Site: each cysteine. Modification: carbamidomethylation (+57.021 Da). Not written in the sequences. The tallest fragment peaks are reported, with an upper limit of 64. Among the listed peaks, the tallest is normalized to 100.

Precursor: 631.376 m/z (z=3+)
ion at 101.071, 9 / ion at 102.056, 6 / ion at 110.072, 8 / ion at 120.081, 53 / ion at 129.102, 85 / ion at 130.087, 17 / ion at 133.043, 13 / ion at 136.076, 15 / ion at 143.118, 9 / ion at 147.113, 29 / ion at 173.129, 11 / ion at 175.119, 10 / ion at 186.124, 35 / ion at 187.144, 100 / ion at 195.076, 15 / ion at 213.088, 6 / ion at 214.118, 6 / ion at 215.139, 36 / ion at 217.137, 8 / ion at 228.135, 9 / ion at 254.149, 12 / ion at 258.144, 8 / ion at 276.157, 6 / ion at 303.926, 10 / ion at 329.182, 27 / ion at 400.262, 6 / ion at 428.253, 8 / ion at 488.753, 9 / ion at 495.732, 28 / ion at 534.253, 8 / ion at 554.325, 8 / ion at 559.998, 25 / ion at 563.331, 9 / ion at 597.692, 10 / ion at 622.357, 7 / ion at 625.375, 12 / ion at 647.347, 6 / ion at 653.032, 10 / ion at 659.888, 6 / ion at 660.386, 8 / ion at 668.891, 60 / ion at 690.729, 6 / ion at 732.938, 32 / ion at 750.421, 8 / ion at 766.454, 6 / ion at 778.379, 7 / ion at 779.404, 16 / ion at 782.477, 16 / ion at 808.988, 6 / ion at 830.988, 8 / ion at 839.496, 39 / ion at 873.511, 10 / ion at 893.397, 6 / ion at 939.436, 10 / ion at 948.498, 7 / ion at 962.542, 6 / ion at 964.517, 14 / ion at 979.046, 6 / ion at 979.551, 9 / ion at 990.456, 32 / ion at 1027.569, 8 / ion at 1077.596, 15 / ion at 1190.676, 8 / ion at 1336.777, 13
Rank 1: TLNVKPLVTHRFPLEK [probable]
PTMs: none
Chemical formula: C88H146N24O22
Intensity explained: 62%
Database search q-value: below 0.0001
Protein's organism: Mus musculus
Neutral mass: 1891.106 Da
Stretches of unproven order: P6-V8, T9-L14
Fragment ions:
102.06  imm(E)
110.07  imm(H)
120.08  imm(F)
129.10  y1-H2O
130.09  y1-NH3
147.11  y1
187.14  a2
214.12  internal NV
215.14  b2
228.14  internal LN
258.14  y2-H2O
276.16  y2
329.18  b3
428.25  b4
560.00  y14 3+
597.69  y15 3+
625.38  precursor-H2O 3+
659.89  y11-H2O 2+
660.39  y11-NH3 2+
668.89  y11 2+
732.94  y12 2+
782.48  y13 2+
808.99  b14 2+
830.99  y14-NH3 2+
839.50  y14 2+
873.51  b15 2+
1027.57  y8
1336.78  y11
Probably mixed in: GKLDVQFSGLAK/2 at m/z 631.86, with b2 186.12, y6 622.36, y7 750.42, y9 964.52, y10 1077.60

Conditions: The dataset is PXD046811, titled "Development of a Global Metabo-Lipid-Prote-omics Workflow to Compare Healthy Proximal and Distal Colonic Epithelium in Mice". Sampled organism(s): Mus musculus. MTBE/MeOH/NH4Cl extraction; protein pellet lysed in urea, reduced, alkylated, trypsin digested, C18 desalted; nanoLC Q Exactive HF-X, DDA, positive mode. The proteins had been digested by trypsin. Precursors were fragmented using HCD; instrument: Q Exactive HF-X.